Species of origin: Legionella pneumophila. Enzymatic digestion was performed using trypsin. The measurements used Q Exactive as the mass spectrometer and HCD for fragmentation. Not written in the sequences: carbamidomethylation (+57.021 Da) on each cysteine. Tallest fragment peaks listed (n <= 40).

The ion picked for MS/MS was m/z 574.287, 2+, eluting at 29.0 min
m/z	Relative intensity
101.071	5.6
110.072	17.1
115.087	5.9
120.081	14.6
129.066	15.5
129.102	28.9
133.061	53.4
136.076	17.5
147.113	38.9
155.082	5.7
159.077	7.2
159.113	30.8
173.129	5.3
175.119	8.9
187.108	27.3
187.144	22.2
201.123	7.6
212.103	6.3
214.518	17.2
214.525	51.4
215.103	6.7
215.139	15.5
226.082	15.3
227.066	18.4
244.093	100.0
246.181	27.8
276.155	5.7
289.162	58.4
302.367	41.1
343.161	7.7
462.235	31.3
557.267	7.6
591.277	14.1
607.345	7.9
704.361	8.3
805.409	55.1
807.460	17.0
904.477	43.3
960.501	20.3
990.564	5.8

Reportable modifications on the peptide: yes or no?
No, none.

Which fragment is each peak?
101.07 (imm. Q); 129.10 (y1-H2O); 147.11 (y1); 226.08 (b2-H2O); 227.07 (b2-NH3); 244.09 (b2); 276.16 (y2); 343.16 (b3); 462.24 (y3); 591.28 (y4); 704.36 (y5); 805.41 (y6); 904.48 (y7)

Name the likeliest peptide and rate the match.
DQVTLEWEK, 99%

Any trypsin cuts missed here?
Missed cleavages: none.

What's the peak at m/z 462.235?
For m/z 462.235, the assignment is y3: the last 3 residues (WEK), charge 1+.

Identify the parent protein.
Nucleoside-diphosphate sugar epimerase/dehydratase (JBJ86_05080, A0AAN5PG05), residues 277 to 285; it is shared, with other genes numbering 4.